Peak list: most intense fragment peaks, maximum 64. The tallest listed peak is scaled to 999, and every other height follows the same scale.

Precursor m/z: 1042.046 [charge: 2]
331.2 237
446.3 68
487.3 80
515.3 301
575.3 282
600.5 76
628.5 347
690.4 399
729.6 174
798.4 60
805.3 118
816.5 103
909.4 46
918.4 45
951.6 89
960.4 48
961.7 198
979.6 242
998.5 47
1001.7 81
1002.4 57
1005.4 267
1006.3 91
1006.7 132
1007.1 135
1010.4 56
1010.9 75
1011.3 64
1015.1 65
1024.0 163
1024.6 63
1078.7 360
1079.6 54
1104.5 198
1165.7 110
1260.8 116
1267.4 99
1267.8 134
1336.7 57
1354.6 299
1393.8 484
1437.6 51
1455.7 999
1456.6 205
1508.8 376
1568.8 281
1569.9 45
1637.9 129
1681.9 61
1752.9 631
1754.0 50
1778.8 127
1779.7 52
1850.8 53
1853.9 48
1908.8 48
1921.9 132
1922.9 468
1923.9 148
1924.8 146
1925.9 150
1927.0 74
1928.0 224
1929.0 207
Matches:
  (tmtpro)-PLITSYVSLDDEDGVR [99%]
Modified residues: a TMTpro tag on the N-terminus | Formula: C85[13C]7H148N20[15N]2O32 | Matched intensity: 72% | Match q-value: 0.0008 | Precursor neutral mass: 2082.077 Da
Annotated peaks: 331.2 y3, 446.3 y4, 487.3 a2, 515.3 b2, 575.3 y5, 600.5 a3, 628.5 b3, 690.4 y6, 729.6 b4, 798.4 b5-H2O, 805.3 y7, 816.5 b5, 918.4 y8, 951.6 a6, 961.7 b6-H2O, 979.6 b6, 1005.4 y9, 1006.3 y9 isotope, 1078.7 b7, 1079.6 b7 isotope, 1104.5 y10, 1165.7 b8, 1260.8 b9-H2O, 1267.8 y11, 1336.7 y12-H2O, 1354.6 y12, 1393.8 b10, 1437.6 y13-H2O, 1455.7 y13, 1456.6 y13 isotope, 1508.8 b11, 1568.8 y14, 1569.9 y14 isotope, 1637.9 b12, 1681.9 y15, 1752.9 b13, 1754.0 b13 isotope

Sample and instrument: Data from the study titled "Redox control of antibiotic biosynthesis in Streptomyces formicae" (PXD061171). Sampled organism(s): Streptomyces formicae. Sample details: material: whole-cell biomass; medium: SFM agar; time: 5 days growth. Cleavage enzyme: trypsin. Spectra were recorded on Orbitrap Eclipse using CID fragmentation. Expect fragment mass errors of up to 0.5 m/z.